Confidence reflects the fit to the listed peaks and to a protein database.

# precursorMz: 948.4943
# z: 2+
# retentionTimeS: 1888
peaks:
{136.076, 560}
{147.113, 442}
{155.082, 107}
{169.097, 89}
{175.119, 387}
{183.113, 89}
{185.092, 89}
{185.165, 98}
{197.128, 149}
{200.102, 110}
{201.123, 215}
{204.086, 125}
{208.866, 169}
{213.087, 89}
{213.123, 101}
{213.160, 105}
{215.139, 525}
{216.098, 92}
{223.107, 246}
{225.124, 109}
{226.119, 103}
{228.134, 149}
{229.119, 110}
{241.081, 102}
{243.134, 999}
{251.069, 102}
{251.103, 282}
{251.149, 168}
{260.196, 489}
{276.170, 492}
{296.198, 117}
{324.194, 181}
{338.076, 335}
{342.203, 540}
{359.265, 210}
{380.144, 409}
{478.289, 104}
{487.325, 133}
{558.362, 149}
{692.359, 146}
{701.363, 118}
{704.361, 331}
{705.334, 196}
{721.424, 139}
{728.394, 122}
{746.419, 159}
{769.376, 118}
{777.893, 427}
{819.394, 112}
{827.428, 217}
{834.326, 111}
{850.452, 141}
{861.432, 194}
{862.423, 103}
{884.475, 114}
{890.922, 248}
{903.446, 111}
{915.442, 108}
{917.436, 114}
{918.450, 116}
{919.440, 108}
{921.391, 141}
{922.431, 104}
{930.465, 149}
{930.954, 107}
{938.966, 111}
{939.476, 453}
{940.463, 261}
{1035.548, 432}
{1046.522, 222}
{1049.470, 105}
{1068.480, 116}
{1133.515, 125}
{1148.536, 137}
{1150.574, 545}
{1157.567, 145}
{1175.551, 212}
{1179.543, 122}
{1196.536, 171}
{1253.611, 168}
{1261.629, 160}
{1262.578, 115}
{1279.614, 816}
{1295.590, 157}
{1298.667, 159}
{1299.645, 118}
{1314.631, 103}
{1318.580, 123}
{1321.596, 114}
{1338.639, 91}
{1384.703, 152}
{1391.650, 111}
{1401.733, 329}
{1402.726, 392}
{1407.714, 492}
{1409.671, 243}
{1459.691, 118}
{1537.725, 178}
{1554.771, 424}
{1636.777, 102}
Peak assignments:
b2	243.134
y11	1279.614
imm(Y)	136.076
y10	1150.574
b3	342.203
a2	215.139
y12	1407.714
int FK	276.170
y2	260.196
precursor-H2O 2+	939.476
y1	147.113
y9	1035.548
y13 2+	777.893
y13	1554.771
y12 2+	704.361
b12	1409.671
b9	1046.522
y14 2+	827.428
b10	1175.551
y3	359.265
b12 2+	705.334
b7	861.432
b3-H2O	324.194
b13	1537.725
b6	746.419
int QV	228.134
y5	558.362
y6	721.424
y4	487.325
b6-H2O	728.394
b8	918.450
y11-NH3	1262.578
b11-NH3	1321.596
b12-H2O	1391.650
int AQ	200.102
b2-H2O	225.124
int LV	213.160
b14	1636.777
int LV-CO	185.165
b11	1338.639
Peptide: ELVFKEDGQEYAQVLK (99%)
Modifications: none
Elemental formula: C86H134N20O28
Monoisotopic mass: 1894.9676 Da
Mass error: +3.4 ppm
Share of listed intensity explained: 56%
Bond coverage: 14 of 15
Precursor neutral mass: 1894.974 Da

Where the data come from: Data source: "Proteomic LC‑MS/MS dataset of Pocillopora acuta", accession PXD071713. The sample was obtained from Pocillopora acuta. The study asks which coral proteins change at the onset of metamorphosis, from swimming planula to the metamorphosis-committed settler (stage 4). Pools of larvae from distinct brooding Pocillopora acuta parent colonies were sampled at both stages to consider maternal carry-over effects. Pools of 10 larvae extracted with TFA and neutralised with Tris, reduced (TCEP), alkylated (chloroacetamide), trypsin-digested and C18-desalted. NanoLC on CSH C18 with a 45 min gradient, Q Exactive HF, positive ESI, Top20 DDA. The sample: material: whole larvae (pool of 10); time: stage 4 settler. The sample was digested using trypsin. Recorded with HCD fragmentation (instrument: Q Exactive HF).